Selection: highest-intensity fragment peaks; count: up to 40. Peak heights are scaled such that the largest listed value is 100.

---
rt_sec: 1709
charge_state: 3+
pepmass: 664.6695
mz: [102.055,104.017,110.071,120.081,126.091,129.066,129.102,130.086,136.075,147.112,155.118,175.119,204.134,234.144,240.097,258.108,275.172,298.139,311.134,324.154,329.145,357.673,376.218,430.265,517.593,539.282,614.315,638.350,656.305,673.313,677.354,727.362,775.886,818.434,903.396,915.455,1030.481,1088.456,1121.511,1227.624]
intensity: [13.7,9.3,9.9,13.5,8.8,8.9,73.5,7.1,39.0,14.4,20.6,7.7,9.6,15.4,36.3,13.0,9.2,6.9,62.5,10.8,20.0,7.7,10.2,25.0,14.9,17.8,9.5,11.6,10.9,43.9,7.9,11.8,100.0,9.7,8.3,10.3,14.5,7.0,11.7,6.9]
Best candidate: EQALPPEPKEENAEPVSK
Confidence: 90%
Other possibilities: n/a
Molecular formula: C86H138N22O32
Calculated mass: 1990.9848 Da
Source protein: FAS-associated factor 1 (FAF1, Q9UNN5)
Position in protein: 558-575
Neutral mass: 1990.987 Da
Order not fixed by the main ion series: E1-Q2, P6-E7, P8-E14, P15-V16
Marked peaks: 147.112 = y1, 234.144 = y2, 430.265 = y4, 1227.624 = y11, 614.315 = y11^2+, 727.362 = y13^2+, 775.886 = y14^2+, 258.108 = b2, 329.145 = b3, 539.282 = b5, 129.102 = y1-H2O, 130.086 = y1-NH3, 240.097 = b2-H2O, 311.134 = b3-H2O, 673.313 = b12-NH3^2+, 102.055 = a1, 298.139 = internal AEP, 324.154 = internal PPE

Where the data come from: Organism(s): Homo sapiens. Recorded for this sample: material: ejaculated spermatozoa. The peptide ions were fragmented by HCD.